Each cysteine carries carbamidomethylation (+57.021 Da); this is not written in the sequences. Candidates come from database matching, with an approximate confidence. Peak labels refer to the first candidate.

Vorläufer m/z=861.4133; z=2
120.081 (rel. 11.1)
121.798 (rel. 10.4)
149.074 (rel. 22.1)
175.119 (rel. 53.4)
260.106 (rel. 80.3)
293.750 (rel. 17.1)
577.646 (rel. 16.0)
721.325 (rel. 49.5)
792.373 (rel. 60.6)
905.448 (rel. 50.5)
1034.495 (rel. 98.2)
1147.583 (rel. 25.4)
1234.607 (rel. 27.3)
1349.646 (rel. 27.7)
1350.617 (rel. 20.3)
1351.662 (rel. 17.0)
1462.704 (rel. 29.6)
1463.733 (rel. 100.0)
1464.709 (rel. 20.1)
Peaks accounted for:
mz,ion
175.12,y1 +R
721.33,y6
792.37,y7 +A
905.45,y8 +L
1034.50,y9 +E
1147.58,y10 +L
1234.61,y11 +S
1349.65,y12 +D
1462.70,y13 +L
260.11,b2 +MQ
Putative IDs:
#1 MQLDSLELAGCTLDR: confident
Modifications: only the fixed ones; Bonds covered: 9 of 14; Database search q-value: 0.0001; From protein: Nuclear pore complex protein Nup154 (LOC113504413, A0A7E5WNZ7); Protein's organism: Trichoplusia ni

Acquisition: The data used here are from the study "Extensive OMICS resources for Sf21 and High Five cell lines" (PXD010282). Organisms in this study: Spodoptera frugiperda and Trichoplusia ni. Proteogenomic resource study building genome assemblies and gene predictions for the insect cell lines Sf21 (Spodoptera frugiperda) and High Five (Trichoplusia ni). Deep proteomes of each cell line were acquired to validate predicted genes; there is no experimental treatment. Digestion protease: trypsin. Peaks come from MaxQuant's processed lists, in which most multiply charged fragments are given as 1+.